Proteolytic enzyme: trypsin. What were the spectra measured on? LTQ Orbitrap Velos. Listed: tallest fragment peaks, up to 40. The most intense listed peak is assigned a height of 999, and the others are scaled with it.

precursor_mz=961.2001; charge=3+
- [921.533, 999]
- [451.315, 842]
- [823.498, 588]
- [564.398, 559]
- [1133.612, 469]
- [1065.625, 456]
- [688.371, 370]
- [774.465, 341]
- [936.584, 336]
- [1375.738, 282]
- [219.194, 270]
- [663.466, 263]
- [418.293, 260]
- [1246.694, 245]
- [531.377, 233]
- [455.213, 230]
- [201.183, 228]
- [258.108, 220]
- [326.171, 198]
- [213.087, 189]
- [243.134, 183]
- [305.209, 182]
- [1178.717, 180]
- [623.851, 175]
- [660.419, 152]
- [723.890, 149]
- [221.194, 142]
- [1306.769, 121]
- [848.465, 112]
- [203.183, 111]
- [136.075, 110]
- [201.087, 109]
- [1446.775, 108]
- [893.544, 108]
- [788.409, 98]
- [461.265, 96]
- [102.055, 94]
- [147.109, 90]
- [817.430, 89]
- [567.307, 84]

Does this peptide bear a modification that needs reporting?
Yes. The peptide carries the following: an iTRAQ 8-plex tag on the N-terminus, carbamidomethylation on C17 and an iTRAQ 8-plex tag on K20.

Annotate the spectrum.
451.315	y1
564.398	y2
663.466	y3
823.498	y4
936.584	y5
1065.625	y6
1178.717	y7
1306.769	y9
418.293	b1
531.377	b2
660.419	b3
774.465	b4
921.533	b5
1133.612	b7
1246.694	b8
1375.738	b9
1446.775	b10
201.087	int. EA
213.087	int. PD
243.134	int. IE
258.108	int. AEG
326.171	int. PDL
455.213	int. PDLE
102.055	E immonium
305.209	cleaved tag

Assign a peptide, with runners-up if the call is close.
[iTRAQ8plex]-LIENFPDLEAEGAIEIC[Carbamidomethyl]VLK[iTRAQ8plex]
Conf.: firm

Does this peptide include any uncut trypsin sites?
Count: 0.